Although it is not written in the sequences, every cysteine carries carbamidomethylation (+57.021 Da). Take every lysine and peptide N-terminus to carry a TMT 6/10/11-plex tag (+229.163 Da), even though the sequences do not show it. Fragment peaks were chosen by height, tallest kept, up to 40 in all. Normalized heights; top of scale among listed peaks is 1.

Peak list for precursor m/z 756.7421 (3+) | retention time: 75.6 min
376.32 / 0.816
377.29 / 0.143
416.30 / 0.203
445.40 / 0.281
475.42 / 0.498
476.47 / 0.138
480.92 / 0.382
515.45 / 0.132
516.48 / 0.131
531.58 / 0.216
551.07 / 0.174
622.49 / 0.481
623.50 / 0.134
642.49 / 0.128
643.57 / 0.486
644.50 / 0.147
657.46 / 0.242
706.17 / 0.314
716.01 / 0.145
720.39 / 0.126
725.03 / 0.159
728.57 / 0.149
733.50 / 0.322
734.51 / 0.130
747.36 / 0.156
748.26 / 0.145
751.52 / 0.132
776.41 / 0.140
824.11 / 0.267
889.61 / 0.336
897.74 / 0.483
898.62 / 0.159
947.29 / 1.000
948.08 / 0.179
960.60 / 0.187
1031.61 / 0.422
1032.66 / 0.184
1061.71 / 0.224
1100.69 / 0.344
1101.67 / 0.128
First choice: SIAM[Oxidation]QIAACP[Oxidation]NVEFVK
Estimated probability: 0.70
Observed mass: 2267.204 Da
Explained peaks:
- y1, 376.32
- y1 isotope, 377.29
- y2, 475.42
- y2 isotope, 476.47
- y3, 622.49
- y3 isotope, 623.50
- y4-H2O, 733.50
- y11++, 747.36
- y4, 751.52
- b5, 776.41
- b13++, 824.11
- b6, 889.61
- b14++, 897.74
- b15++, 947.29
- b7, 960.60
- b8, 1031.61
- b8 isotope, 1032.66

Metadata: Sample organism: Synechococcus elongatus PCC 7942 = FACHB-805. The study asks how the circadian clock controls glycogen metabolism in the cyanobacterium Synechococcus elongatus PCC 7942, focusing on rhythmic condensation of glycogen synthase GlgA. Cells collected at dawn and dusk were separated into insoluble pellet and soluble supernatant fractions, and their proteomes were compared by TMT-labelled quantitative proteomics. Experimental condition: strain: PCC 7942; time: dusk; extract: insoluble pellet fraction. Cleaved with trypsin. Fragmentation: CID; instrument: Orbitrap Fusion Lumos. The fragment scans are low resolution (about ±0.5 m/z).